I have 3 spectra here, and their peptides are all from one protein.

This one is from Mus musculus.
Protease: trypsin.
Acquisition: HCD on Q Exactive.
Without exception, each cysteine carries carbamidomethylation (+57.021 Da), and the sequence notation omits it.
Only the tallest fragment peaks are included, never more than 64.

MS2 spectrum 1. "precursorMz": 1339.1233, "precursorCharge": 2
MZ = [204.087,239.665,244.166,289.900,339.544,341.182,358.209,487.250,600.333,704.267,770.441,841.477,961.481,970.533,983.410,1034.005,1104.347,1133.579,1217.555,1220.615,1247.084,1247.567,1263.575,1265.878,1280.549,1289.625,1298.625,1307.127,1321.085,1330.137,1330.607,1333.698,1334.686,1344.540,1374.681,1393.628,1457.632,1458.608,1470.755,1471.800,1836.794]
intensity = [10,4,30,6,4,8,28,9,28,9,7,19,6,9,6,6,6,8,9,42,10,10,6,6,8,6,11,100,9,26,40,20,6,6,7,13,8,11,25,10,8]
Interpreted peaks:
mz,ion
244.166,y2 +PK
358.209,y3 +N
487.250,y4 +E
600.333,y5 +L
770.441,y7 +GI
841.477,y8 +A
970.533,y9 +E
1133.579,y10 +Y
1220.615,y11 +S
1333.698,y12 +I
1470.755,y13 +H
1247.084,y21^2
704.267,b6
1344.540,b11
1457.632,b12 +I
1217.555,b21^2
341.182,y3-17
1393.628,b12-64
1307.127,parent-64^2
1330.137,parent-18^2
1330.607,parent-17^2
ID: SPWSMDENLM[Oxidation]HISYEAGILENPK [highly likely]; or SPWSM[Oxidation]DENLMHISYEAGILENPK [less likely]

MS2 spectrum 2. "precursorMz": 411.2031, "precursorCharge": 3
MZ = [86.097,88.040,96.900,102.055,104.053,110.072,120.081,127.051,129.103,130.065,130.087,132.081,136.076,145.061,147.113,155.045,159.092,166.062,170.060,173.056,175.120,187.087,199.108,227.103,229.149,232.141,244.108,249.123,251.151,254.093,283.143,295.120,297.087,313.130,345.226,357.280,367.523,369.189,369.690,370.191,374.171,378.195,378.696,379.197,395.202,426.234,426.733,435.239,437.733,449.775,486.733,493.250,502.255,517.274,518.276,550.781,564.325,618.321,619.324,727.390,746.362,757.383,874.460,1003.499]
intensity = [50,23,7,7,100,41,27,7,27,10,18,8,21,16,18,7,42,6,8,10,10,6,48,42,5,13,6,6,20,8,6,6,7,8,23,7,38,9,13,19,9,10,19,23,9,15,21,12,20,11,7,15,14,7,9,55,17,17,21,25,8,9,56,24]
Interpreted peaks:
mz,ion
147.113,y1 +K
564.325,y4 +NRF
727.390,y5 +Y
874.460,y6 +F
437.733,y6^2
1003.499,y7 +E
502.255,y7^2
550.781,y8^2 +P
367.523,y8^3
129.103,y1-18
130.087,y1-17
493.250,y7-18^2
374.171,int(PEF)
102.055,imm(E)
104.053,imm(M)
120.081,imm(F)
136.076,imm(Y)
ID: MPEFYNRFK [almost certain]

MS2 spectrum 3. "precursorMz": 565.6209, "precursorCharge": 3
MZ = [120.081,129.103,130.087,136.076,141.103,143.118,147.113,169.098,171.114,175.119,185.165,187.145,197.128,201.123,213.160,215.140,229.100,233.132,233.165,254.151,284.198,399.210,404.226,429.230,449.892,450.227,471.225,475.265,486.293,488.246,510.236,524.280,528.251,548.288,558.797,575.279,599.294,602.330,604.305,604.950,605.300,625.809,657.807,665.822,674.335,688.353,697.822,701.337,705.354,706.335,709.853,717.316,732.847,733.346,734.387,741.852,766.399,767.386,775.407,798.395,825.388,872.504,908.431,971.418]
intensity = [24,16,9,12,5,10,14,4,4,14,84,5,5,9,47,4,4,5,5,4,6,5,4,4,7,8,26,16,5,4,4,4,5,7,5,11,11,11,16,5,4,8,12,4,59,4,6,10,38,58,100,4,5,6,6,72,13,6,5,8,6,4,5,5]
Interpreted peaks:
mz,ion
175.119,y1 +R
599.294,y4 +FYN
825.388,y6 +PE
657.807,y9^2 +WRM[Oxidation]
706.335,y10^2 +P
471.225,y10^3
741.852,y11^2 +A
798.395,y12^2 +I
213.160,b2 +VI
284.198,b3 +A
908.431,y7-64
625.809,y9-64^2
674.335,y10-64^2
697.822,y10-17^2
709.853,y11-64^2
732.847,y11-18^2
733.346,y11-17^2
766.399,y12-64^2
185.165,a2
141.103,int(AP-28)
169.098,int(AP)
120.081,imm(F)
136.076,imm(Y)
ID: VIAPWRM[Oxidation]PEFYNR [almost certain]

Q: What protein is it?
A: Argininosuccinate synthase (Ass1, P16460).

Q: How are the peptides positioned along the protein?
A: VIAPWRMPEFYNR (141-153), MPEFYNRFK (147-155), SPWSMDENLMHISYEAGILENPK (177-199).

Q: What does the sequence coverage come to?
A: The peptides include 38 of the 412 residues of the protein (9%).